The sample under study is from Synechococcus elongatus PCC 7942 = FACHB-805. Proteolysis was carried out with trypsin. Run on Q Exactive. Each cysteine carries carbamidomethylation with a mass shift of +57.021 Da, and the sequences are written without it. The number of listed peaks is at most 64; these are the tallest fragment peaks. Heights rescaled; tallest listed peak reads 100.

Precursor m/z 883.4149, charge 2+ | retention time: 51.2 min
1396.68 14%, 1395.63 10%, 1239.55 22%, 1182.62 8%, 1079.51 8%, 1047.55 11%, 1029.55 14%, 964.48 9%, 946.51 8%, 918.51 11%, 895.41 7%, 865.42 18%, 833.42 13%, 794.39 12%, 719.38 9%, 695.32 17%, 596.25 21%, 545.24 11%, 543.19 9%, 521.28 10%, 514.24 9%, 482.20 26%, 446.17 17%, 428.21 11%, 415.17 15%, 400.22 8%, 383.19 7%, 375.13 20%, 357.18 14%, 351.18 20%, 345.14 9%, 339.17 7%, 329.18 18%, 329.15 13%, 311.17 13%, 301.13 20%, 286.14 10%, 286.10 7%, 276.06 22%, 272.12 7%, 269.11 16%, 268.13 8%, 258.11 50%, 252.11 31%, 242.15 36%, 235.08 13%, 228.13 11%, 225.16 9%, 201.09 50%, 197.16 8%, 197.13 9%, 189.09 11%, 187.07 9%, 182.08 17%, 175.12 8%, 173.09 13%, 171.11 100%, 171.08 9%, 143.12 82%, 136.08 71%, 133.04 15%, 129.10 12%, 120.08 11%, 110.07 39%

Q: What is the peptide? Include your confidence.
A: AVAEGVCDVAVVNHYY, 0.99

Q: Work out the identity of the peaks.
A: imm(H) (110.07); imm(C(cam)) (133.04); imm(Y) (136.08); a2 (143.12); b2 (171.11); internal AE-CO (173.09); y1 (182.08); internal EG (187.07); internal AE (201.09); b3 (242.15); internal NH (252.11); internal AEG (258.11); internal EGV-H2O (268.13); internal CD (276.06); internal EGV (286.14); internal HY (301.13); y2 (345.14); internal VNH (351.18); internal VAEG (357.18); internal VCD (375.13); a5 (400.22); internal NHY (415.17); b5 (428.21); internal EGVC (446.17); y3 (482.20); internal VNHY (514.24); y4 (596.25); y5 (695.32); y6 (794.39); y7 (865.42); y8 (964.48); y9 (1079.51); y10 (1239.55); y12 (1395.63)

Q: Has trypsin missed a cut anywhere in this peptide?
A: Missed sites: 0.

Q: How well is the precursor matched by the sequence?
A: The mass error is +0.6 ppm, as the calculated m/z is 883.4143.

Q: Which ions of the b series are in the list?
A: b2, b3 and b5.

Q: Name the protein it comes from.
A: Iron transport system substrate-binding protein (Synpcc7942_1409, Q31ND0), residues 211 to 226.